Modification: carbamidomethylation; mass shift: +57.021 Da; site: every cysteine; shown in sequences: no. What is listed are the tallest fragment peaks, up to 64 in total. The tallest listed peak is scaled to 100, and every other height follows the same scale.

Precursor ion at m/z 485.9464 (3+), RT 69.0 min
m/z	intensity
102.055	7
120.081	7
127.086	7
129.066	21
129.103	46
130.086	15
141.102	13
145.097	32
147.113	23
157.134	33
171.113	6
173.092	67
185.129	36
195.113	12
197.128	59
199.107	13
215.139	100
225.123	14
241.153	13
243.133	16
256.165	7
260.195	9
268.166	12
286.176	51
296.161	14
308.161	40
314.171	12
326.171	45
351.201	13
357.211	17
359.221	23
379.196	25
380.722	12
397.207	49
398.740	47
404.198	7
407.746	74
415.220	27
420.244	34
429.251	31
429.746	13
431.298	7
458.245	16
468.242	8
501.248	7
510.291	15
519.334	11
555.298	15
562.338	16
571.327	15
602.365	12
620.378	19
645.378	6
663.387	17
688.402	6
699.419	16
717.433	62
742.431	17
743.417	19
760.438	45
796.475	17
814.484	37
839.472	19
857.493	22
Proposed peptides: {"EITALAPPTMK[Carbamyl]IK": 0.90}
Chemical formula: C65H114N16O19S
Precursor error: +0.5 ppm
Cleavages seen: 9 of 12
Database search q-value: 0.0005
Neutral mass: 1454.817 Da
Order not shown by the fragments: E1-I2, T3-A4, L5-A6
What each peak is: 215.139 = a2; 286.176 = ITA internal; 397.207 = b4-18; 129.103 = y1-18; 760.438 = y6; 326.171 = b3-18; 420.244 = y7-18^2+; 429.251 = y7^2+; 415.220 = b4; 147.113 = y1; 857.493 = y7; 839.472 = y7-18; 743.417 = y6-17; 663.387 = y5; 357.211 = TALA internal; 742.431 = y6-18; 243.133 = b2; 562.338 = y4; 510.291 = b5-18; 130.086 = y1-17; 225.123 = b2-18; 296.161 = PPT internal; 380.722 = y6^2+; 268.166 = ITA-18 internal; 260.195 = y2; 501.248 = PTMK[Carbamyl] internal; 431.298 = y3; 102.055 = a1; 256.165 = ALA internal; 404.198 = TMK[Carbamyl] internal; 645.378 = y5-18

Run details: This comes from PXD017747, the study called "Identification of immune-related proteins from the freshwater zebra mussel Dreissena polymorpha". Taxonomy: Dreissena polymorpha. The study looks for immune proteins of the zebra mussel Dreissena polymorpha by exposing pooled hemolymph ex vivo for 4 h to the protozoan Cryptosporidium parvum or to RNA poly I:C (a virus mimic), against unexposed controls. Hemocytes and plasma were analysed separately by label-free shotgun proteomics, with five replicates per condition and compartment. Proteins were subjected to digestion with trypsin. Data were collected on Q Exactive HF.